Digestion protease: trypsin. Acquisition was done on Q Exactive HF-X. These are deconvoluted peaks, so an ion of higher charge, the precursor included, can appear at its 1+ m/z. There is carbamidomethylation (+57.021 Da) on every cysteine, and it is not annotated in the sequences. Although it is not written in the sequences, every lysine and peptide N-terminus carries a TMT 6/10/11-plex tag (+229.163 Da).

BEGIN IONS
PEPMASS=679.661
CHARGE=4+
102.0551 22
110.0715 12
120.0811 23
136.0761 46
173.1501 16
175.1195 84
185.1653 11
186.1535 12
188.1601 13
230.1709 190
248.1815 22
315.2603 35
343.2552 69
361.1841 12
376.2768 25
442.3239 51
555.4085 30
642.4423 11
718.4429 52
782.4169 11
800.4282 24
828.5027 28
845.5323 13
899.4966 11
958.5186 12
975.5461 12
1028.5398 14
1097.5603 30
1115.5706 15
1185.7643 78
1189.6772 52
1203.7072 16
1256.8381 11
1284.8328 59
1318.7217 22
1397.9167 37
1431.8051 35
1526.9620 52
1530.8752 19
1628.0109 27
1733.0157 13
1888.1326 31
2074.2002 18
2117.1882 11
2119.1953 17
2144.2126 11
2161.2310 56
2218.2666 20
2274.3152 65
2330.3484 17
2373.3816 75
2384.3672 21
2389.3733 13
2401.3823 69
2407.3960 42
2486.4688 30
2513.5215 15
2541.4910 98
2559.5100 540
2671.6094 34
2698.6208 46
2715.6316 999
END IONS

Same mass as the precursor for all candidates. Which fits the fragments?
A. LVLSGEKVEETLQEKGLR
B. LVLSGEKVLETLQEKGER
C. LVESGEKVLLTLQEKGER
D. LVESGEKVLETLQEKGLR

Which one? B, LVLSGEKVLETLQEKGER.

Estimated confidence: very strong
Marked peaks:
* 102.06 = Imm-E
* 175.12 = y1
* 230.17 = intact tag
* 315.26 = a1
* 343.26 = b1
* 361.18 = y3
* 442.32 = b2
* 555.41 = b3
* 642.44 = b4
* 718.44 = y4
* 828.50 = b6
* 958.52 = y6-NH3
* 975.55 = y6
* 1185.76 = b7
* 1189.68 = y8
* 1256.84 = a8
* 1284.83 = b8
* 1318.72 = y9
* 1397.92 = b9
* 1431.81 = y10
* 1526.96 = b10
* 1530.88 = y11
* 1628.01 = b11
* 1888.13 = y12
* 2074.20 = y14
* 2144.21 = y15-NH3
* 2161.23 = y15
* 2274.32 = y16
* 2373.38 = y17
* 2715.63 = parent